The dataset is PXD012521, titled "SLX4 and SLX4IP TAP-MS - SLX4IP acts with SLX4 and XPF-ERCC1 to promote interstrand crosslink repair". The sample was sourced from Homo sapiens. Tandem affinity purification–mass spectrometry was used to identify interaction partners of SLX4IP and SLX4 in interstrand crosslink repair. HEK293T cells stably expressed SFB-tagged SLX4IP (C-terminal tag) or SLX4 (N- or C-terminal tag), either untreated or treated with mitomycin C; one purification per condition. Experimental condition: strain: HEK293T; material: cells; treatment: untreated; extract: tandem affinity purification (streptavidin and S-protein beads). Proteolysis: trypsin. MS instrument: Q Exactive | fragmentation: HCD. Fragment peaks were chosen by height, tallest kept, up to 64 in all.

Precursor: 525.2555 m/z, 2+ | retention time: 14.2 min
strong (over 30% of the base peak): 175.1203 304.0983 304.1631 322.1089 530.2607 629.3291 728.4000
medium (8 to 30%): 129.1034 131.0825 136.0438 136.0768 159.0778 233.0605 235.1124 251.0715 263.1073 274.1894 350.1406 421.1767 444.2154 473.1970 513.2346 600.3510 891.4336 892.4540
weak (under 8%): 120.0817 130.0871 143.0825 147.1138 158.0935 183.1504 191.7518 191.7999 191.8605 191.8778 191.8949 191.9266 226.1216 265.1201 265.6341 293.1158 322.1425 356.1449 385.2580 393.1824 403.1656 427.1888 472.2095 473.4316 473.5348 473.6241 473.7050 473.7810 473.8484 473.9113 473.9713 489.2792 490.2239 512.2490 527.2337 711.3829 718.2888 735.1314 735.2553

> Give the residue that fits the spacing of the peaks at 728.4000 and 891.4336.
That is a gap of 163.0336, so it matches methionine (M) with dioxidation (residue mass 163.0303).

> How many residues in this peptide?
A total of 9 residues.

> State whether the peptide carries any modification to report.
Yes. Modification list: dioxidation on M3.

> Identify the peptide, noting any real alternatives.
ASM[+31.9898]VVPEER, good, 90%

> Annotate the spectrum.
{"a2": 131.0825, "y1-NH3": 158.0935, "b2": 159.0778, "y1": 175.1203, "SM[+31.9898]-H2O internal": 233.0605, "M[+31.9898]V-CO internal": 235.1124, "SM[+31.9898] internal": 251.0715, "M[+31.9898]V internal": 263.1073, "y4²⁺": 265.6341, "b3-H2O": 304.0983, "y2": 304.1631, "b3": 322.1089, "SM[+31.9898]V internal": 350.1406, "PEE internal": 356.1449, "a4": 393.1824, "b4-H2O": 403.1656, "b4": 421.1767, "y4-H2O": 512.2490, "y4-NH3": 513.2346, "y4": 530.2607, "y5": 629.3291, "y6": 728.4000, "y7": 891.4336}

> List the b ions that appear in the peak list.
b2, b3 and b4.